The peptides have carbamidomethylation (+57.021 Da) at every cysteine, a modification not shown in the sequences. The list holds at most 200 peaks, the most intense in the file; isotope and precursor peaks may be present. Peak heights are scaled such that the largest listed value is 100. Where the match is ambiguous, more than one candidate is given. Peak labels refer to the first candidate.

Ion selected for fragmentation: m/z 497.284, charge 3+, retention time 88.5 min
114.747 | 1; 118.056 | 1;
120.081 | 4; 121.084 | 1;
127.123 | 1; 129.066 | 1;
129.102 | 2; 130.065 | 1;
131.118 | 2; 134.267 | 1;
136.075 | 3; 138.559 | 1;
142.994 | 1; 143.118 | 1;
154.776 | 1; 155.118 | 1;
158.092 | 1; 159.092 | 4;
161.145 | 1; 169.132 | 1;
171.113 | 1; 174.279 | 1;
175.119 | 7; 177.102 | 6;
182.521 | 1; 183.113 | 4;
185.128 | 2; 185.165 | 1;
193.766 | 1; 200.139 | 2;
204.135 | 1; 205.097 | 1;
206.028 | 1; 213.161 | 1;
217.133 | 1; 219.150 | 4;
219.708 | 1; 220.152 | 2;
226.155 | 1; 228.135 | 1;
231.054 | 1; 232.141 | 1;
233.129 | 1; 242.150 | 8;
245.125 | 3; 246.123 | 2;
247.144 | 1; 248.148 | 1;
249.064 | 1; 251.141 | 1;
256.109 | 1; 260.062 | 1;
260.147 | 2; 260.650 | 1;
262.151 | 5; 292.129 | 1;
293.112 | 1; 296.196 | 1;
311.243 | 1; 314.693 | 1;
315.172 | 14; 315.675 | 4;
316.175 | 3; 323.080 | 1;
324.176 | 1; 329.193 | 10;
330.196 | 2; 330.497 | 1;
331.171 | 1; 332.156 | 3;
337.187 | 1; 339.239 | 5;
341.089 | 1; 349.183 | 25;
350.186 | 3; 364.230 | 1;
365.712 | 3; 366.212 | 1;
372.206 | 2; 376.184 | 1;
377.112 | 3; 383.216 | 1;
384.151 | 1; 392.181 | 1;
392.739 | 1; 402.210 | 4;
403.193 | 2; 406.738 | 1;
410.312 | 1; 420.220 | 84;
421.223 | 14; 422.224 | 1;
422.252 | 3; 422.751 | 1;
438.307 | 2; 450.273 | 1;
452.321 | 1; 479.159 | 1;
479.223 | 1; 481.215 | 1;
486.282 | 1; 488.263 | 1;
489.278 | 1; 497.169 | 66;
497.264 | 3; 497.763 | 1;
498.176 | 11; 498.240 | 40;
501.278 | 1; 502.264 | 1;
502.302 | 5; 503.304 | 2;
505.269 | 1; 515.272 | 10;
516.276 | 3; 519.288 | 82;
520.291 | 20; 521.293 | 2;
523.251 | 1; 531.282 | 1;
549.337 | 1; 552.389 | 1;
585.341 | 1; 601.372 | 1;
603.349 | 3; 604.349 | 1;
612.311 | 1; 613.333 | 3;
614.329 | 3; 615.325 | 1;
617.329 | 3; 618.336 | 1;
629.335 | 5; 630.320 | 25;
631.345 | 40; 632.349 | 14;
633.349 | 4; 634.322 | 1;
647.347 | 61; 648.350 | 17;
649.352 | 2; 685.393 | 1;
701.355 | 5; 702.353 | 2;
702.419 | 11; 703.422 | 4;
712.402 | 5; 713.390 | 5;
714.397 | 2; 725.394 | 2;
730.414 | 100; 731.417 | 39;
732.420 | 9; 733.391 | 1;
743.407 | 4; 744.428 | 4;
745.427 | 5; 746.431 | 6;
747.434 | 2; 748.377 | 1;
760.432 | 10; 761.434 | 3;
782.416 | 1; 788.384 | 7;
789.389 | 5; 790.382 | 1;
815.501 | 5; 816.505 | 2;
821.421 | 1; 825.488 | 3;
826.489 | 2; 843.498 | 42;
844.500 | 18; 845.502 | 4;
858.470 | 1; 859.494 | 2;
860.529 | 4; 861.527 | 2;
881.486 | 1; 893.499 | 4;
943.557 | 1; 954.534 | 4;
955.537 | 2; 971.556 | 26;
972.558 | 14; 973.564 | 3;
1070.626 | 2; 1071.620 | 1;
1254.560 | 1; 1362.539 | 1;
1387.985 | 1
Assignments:
y1: 175.119
y2: 262.151
y3: 349.183
y4: 420.220
y5: 519.288
y5^2+: 260.147
y6: 647.347
y6^2+: 324.176
y7: 760.432
y8: 859.494
b1: 155.118
b2: 226.155
b3: 339.239
b4: 502.302
b5: 631.345
b6: 730.414
b6^2+: 365.712
b7: 843.498
b7^2+: 422.252
b8: 971.556
b8^2+: 486.282
b9: 1070.626
y1-17: 158.092
y2-17: 245.125
y3-18: 331.171
y3-17: 332.156
y4-18: 402.210
y4-17: 403.193
y5-18: 501.278
y5-17: 502.264
y5-18^2+: 251.141
y6-18: 629.335
y6-17: 630.320
y6-18^2+: 315.172
y7-17: 743.407
y7-17^2+: 372.206
b5-18: 613.333
b6-18: 712.402
b6-17: 713.390
b7-18: 825.488
b8-17: 954.534
a1: 127.123
a3: 311.243
a5: 603.349
a6: 702.419
a7: 815.501
a8: 943.557
parent^2+: 745.427
int VA-28: 143.118
int VA: 171.113
int AI: 185.128
int VL-28: 185.165
int QV-28: 200.139
int VL: 213.161
int QV: 228.135
int LQ: 242.150
int YE: 293.112
int YEV: 392.181
int IYEV: 505.269
immonium Y: 136.075
y5^2+ M+1: 260.650
y6-18^2+ M+1: 315.675
y6-18^2+ M+2: 316.175
y3 M+1: 350.186
b6^2+ M+1: 366.212
y4 M+1: 421.223
y4 M+2: 422.224
b7^2+ M+1: 422.751
b4 M+1: 503.304
y5 M+1: 520.291
y5 M+2: 521.293
a5 M+1: 604.349
b5 M+1: 632.349
b5 M+2: 633.349
y6 M+1: 648.350
y6 M+2: 649.352
a6 M+1: 703.422
b6-17 M+1: 714.397
b6 M+1: 731.417
b6 M+2: 732.420
y7 M+1: 761.434
a7 M+1: 816.505
b7-18 M+1: 826.489
b7 M+1: 844.500
b7 M+2: 845.502
b8-17 M+1: 955.537
b8 M+1: 972.558
b8 M+2: 973.564
b9 M+1: 1071.620
Sequence: (+26.02)-KAIYEVLQVASSR (0.35)
Neutral mass: 1488.830 Da

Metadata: The sample was obtained from Homo sapiens. Cross-linking mass spectrometry of recombinant DNMT3A1 (residues 1-427) bound to H3Kc36me2-modified nucleosomes, to map the interfaces between the methyltransferase and the nucleosome. All runs come from one cross-linked complex and are repeat injections or replicates, with no condition groups. The sample: material: recombinant DNMT3A1 (1-427) in complex with H3Kc36me2 nucleosomes; treatment: EDC/sulfo-NHS cross-linking; extract: gel bands above DNMT3A1 1-427, tryptic digest. The enzyme used for digestion was trypsin. MS used: Orbitrap Fusion Lumos.